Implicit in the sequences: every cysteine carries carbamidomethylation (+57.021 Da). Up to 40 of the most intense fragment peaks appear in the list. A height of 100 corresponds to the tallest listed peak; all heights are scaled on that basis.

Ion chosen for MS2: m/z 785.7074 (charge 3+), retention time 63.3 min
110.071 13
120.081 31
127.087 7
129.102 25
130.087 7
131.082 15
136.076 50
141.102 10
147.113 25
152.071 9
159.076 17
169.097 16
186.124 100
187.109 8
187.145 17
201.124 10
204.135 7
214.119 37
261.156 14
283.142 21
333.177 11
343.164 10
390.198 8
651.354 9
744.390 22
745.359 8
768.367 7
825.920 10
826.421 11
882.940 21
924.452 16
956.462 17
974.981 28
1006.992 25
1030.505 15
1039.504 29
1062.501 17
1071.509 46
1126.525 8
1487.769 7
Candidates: {"NVETM[Oxidation]NYADIERTINELGEK": 0.90}
Modifications: oxidation on M5 | Error: -2.4 ppm | Matched intensity: 67% | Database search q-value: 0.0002 | Source protein: Dihydrolipoyllysine-residue succinyltransferase component of 2-oxoglutarate dehydrogenase complex, mitochondrial (Dlst, Q9D2G2) | Position in protein: 335-354 | Species: Mus musculus | Precursor neutral mass: 2354.100 Da
Fragment ions: 147.113: y1 | 333.177: y3 | 651.354: y11^2 | 1487.769: y13 | 744.390: y13^2 | 825.920: y14^2 | 882.940: y15^2 | 956.462: y16^2 | 1006.992: y17^2 | 1071.509: y18^2 | 214.119: b2 | 343.164: b3 | 129.102: y1-H2O | 130.087: y1-NH3 | 974.981: y17-CH4SO^2 | 1039.504: y18-CH4SO^2 | 1062.501: y18-H2O^2 | 186.124: a2 | 136.076: Imm-Y | 826.421: y14^2 isotope

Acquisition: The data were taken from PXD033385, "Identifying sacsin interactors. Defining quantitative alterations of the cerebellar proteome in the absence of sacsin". Species listed for the study: Homo sapiens and Mus musculus. Conditions of this sample: strain: C57BL/6; material: cerebellum; genotype: wild type; extract: whole tissue lysate (8 M urea); method: Orbitrap Exploris 480. Digestion protease: trypsin. Precursors were fragmented using HCD.